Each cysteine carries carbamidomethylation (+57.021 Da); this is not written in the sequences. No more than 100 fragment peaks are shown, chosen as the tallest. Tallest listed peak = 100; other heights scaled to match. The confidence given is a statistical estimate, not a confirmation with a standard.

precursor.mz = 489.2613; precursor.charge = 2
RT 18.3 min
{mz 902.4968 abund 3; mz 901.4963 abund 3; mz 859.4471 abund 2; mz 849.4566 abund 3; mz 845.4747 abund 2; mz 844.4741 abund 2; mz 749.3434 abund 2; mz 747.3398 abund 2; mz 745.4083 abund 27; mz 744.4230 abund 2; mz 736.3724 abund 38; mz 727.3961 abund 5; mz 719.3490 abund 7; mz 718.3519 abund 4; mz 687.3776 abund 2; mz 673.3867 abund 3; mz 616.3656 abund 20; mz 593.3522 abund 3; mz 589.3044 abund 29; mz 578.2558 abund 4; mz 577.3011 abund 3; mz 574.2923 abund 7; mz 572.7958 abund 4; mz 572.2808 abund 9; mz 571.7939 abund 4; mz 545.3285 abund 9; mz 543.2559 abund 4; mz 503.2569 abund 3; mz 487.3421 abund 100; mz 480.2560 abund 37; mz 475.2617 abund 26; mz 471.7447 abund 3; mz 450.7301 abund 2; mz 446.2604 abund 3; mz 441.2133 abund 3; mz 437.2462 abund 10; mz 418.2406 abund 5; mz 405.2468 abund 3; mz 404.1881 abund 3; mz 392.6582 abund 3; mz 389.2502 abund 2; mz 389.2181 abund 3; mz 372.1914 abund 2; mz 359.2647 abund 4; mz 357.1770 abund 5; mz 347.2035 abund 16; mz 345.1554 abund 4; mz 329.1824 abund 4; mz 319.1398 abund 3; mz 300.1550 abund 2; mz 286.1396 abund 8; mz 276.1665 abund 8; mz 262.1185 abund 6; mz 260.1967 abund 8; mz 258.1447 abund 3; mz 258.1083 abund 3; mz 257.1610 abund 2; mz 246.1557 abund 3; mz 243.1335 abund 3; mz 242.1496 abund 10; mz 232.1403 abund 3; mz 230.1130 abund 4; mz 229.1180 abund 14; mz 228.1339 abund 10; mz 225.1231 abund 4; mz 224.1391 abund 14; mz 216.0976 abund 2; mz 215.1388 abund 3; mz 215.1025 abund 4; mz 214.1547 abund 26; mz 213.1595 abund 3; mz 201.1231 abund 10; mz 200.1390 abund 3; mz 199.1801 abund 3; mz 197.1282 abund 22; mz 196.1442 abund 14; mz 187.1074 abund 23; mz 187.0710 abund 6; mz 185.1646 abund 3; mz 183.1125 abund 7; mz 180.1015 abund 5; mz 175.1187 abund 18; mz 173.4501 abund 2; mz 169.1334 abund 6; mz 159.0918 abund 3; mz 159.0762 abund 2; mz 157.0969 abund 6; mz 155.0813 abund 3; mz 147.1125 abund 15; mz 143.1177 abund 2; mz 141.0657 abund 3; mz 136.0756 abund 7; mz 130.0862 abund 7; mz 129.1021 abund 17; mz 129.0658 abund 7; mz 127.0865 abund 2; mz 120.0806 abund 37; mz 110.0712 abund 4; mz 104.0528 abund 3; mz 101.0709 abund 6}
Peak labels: 175.1187 y1 +R, 276.1665 y2 +T, 347.2035 y3 +A, 418.2406 y4 +A, 475.2617 y5 +G, 589.3044 y6 +N, 736.3724 y7 +F, 849.4566 y8 +L, 242.1496 b2 +QL, 389.2181 b3 +F, 503.2569 b4 +N, 572.2808 y6-NH3, 719.3490 y7-NH3, 224.1391 b2-H2O, 225.1231 b2-NH3, 372.1914 b3-NH3, 543.2559 b5-NH3, 101.0709 a1, 214.1547 a2, 480.2560 parent-H2O++, 319.1398 internal FNG, 120.0806 imm(F)
Plausible peptides:
#1 QLFNGAATR (99%)
Formula: C42H68N14O13
Theoretical neutral mass: 976.5090 Da
Precursor mass error: -1.0 ppm
Matched intensity: 37%
Bonds covered: 8 of 8
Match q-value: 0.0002
Neutral mass: 976.508 Da
Order not shown by the fragments: none

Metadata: Cleavage enzyme: trypsin. MS/MS on Orbitrap Fusion, fragmentation by HCD.